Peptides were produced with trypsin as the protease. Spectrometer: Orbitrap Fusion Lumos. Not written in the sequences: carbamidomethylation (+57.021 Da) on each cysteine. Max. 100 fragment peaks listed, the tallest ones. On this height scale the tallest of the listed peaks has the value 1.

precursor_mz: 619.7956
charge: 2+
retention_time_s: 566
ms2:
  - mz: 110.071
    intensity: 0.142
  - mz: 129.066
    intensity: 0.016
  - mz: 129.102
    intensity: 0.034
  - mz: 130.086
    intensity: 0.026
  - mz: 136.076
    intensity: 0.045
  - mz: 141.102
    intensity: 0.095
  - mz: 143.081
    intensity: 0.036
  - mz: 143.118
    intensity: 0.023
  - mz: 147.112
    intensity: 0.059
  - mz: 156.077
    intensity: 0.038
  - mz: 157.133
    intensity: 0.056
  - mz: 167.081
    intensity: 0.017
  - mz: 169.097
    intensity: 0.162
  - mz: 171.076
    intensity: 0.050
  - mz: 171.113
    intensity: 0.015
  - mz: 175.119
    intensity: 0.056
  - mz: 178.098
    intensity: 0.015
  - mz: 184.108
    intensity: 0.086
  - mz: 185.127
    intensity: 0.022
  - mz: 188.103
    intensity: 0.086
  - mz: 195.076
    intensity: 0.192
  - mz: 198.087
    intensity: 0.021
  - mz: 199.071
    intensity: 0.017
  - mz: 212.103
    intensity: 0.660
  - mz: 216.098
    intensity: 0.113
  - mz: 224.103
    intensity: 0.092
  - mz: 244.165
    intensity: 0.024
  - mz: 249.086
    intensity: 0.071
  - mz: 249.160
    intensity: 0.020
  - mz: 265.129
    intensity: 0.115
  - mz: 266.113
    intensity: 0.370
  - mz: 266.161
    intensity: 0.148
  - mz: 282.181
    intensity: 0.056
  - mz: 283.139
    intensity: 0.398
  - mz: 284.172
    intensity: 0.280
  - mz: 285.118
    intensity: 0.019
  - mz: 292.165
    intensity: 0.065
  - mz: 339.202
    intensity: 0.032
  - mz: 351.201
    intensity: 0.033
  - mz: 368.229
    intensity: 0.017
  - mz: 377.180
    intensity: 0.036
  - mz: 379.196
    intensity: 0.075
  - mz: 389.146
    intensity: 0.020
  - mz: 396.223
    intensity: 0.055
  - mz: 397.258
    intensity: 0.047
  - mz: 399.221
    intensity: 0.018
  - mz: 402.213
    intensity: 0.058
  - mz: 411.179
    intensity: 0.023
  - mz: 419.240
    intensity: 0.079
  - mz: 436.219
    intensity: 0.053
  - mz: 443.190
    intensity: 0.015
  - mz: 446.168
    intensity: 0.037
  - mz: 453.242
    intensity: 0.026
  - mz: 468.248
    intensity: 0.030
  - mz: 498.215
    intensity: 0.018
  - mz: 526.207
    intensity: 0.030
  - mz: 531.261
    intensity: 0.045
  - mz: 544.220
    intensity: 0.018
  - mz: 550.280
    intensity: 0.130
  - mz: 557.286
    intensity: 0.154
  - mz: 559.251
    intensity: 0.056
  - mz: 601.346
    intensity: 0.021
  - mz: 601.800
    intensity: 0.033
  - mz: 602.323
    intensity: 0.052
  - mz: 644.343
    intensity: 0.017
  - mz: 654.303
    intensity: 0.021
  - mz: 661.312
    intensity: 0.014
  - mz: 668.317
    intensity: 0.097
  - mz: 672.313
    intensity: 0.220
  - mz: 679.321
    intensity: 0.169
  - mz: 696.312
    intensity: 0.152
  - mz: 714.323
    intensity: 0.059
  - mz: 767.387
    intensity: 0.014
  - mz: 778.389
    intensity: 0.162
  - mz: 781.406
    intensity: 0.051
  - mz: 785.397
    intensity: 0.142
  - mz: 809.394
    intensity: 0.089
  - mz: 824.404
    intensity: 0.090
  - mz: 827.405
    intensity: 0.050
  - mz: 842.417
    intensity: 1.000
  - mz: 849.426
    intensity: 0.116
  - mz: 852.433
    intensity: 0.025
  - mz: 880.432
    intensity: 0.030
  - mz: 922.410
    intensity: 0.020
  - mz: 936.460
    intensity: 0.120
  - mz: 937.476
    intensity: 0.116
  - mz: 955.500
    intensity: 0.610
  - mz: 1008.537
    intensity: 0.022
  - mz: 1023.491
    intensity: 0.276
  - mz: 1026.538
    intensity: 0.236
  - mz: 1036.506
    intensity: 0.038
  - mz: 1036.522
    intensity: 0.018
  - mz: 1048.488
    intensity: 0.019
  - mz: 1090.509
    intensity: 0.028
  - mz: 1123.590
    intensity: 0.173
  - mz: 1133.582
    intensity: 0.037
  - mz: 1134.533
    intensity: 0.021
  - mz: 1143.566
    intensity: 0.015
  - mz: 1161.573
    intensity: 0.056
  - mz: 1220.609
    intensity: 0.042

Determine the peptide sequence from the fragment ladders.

Given a precursor m/z of 619.7956 and a charge of 2+, the neutral mass equals 1237.577 Da.

Series: y; read from: C-terminus; start: water plus a proton (19.018):
y1 175.119: +156.101 = R
y3 419.240: +244.121 = a gap (could be F + P, or L/I + M, in either order)
y4 550.280: +131.040 = M
y5 679.321: +129.041 = E
y6 778.389: +99.068 = V
y7 849.426: +71.037 = A
y8 936.460: +87.034 = S
y9 1023.491: +87.031 = S
Going from the last y ion to the whole peptide (MH+): 215.09 = a gap (could be N + T, or Q + S, in either order)

Sequence with mass gaps: <gap 215.09>SSAVEM<gap 244.121>R.

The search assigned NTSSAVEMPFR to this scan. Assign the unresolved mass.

- NT: calculated 215.091, observed 215.09
- PF: calculated 244.121, observed 244.121
Its calculated mass is 1237.576 Da, and the precursor gives 1237.577.

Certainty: 99%
Peak identities: y1 175.119, y3 419.240, y4 550.280, y5 679.321, y6 778.389, y7 849.426, y8 936.460, y9 1023.491, b2 216.098, y3-NH3 402.213, y5-H2O 661.312, b2-H2O 198.087, b2-NH3 199.071, b3-H2O 285.118, b5-H2O 443.190, a2 188.103